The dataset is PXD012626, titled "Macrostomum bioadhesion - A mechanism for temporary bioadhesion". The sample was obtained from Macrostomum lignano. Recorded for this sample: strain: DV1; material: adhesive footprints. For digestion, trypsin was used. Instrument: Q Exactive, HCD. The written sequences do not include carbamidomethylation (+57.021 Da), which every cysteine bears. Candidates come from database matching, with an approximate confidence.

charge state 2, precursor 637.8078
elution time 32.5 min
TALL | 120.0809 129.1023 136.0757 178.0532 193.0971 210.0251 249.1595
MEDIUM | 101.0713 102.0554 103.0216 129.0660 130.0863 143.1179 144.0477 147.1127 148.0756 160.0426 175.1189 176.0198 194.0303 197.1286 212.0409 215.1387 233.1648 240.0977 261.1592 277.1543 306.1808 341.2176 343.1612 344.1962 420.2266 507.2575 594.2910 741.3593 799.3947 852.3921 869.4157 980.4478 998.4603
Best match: YIEQFSSCLK
Assignment confidence: very strong
Modified residues: only the fixed ones
Explained intensity: 54%
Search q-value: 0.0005
Neutral mass: 1273.601 Da
Order taken from the database: Y1-I2, C8-L9
Annotation: 101.07: imm(Q); 102.06: imm(E); 120.08: imm(F); 129.10: y1-H2O; 130.09: y1-NH3; 136.08: imm(Y); 147.11: y1; 249.16: a2; 277.15: b2; 420.23: y3; 507.26: y4; 594.29: y5; 741.36: y6; 852.39: y7-NH3; 869.42: y7; 980.45: y8-H2O; 998.46: y8